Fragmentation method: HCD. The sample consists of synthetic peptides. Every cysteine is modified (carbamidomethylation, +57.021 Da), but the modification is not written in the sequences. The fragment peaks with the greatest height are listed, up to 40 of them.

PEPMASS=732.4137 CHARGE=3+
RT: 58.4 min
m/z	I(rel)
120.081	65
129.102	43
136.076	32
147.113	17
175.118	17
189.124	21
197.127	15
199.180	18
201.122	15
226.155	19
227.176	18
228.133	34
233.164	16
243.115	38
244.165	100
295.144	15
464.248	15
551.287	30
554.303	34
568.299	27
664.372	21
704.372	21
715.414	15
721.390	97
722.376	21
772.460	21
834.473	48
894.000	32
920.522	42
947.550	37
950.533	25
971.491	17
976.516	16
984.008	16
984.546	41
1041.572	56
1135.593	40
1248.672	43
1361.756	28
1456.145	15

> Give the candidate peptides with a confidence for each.
INQTFVREFILLGLSGYPK (high)

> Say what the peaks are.
imm F = 120.081, y1-18 = 129.102, imm Y = 136.076, y1 = 147.113, internal IL-28 = 199.180, internal LS = 201.122, y2-18 = 226.155, internal IL = 227.176, b2 = 228.133, y2 = 244.165, y4 = 464.248, y5 = 551.287, b9(2+) = 568.299, y6 = 664.372, y7-17 = 704.372, y7 = 721.390, y8 = 834.473, y16(2+) = 920.522, y9 = 947.550, b8-17 = 971.491, b17(2+) = 976.516, y17(2+) = 984.546, y18(2+) = 1041.572, b9 = 1135.593, b10 = 1248.672, b11 = 1361.756

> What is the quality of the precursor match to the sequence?
Calc. m/z 732.4123, error +1.9 ppm.

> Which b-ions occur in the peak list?
b2, b9, b10, b11 and b17.

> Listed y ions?
y1, y2, y4, y5, y6, y7, y8, y9, y16, y17 and y18.